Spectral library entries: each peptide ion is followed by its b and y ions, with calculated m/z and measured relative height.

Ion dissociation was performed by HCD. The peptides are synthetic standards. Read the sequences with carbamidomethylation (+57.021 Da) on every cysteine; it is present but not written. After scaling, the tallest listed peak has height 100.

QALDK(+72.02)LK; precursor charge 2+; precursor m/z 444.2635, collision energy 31
147.113 48 y1
200.103 14 b2
260.197 35 y2
313.187 5 b3
344.716 27 y5²⁺
371.211 2 b6²⁺
380.234 5 y6²⁺
428.214 6 b4
460.313 64 y3
575.340 100 y4
628.330 1 b5
688.424 58 y5
741.414 4 b6
759.461 21 y6

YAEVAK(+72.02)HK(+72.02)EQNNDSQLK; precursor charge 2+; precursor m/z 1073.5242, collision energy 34
147.113 32 y1
235.108 72 b2
260.197 39 y2
364.150 100 b3
463.219 27 b4
475.287 40 y4
534.256 12 b5
706.842 30 y11²⁺
871.431 20 b7
946.459 13 y8
1071.547 27 b8
1075.501 31 y9
1200.589 28 b9
1275.618 51 y10
1328.648 19 b10
1412.676 50 y11
1683.830 15 y13

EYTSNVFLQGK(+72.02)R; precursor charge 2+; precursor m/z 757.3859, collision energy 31
175.119 66 y1
293.113 16 b2
375.235 5 y2
394.161 7 b3
432.257 41 y3
560.315 40 y4
595.236 6 b5
670.330 6 b11²⁺
673.399 44 y5
820.468 100 y6
841.373 9 b7
919.536 29 y7
1033.579 20 y8
1082.515 4 b9
1120.611 29 y9
1139.537 4 b10
1221.659 15 y10

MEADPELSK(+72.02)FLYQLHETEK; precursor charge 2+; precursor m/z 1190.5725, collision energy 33
147.113 26 y1
261.090 76 b2
332.127 21 b3
447.154 22 b4
506.246 30 y4
643.305 75 y5
756.389 43 y6
873.366 24 b8
884.447 28 y7
967.499 52 y15²⁺
1047.510 70 y8
1160.595 91 y9
1307.663 100 y10
1594.811 80 y12
1707.895 25 y13

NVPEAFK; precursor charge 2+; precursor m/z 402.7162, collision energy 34
147.113 100 y1
214.119 16 b2
294.181 27 y2
296.160 10 y5²⁺
365.218 27 y3
494.261 12 y4
591.314 28 y5

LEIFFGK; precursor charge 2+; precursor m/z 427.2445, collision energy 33
147.113 19 y1
204.134 68 y2
243.134 58 b2
249.639 1 y4²⁺
351.203 100 y3
356.218 2 b3
498.271 50 y4
611.355 40 y5
740.398 22 y6

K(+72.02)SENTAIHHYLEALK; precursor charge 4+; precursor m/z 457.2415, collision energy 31
147.113 88 y1
209.103 7 b3²⁺
260.197 25 y2
288.155 20 b2
316.648 1 b5²⁺
331.234 25 y3
364.181 4 b9³⁺
417.198 19 b3
437.245 22 y7²⁺
460.277 22 y4
505.775 100 y8²⁺
531.241 12 b4
545.767 7 b9²⁺
562.317 60 y9²⁺
573.361 7 y5
597.835 38 y10²⁺
627.299 12 b10²⁺
632.289 29 b5
648.359 15 y11²⁺
683.841 1 b11²⁺
703.326 13 b6
705.380 13 y12²⁺
736.424 54 y6
748.362 4 b12²⁺
813.418 5 y14²⁺
873.483 47 y7
953.469 4 b8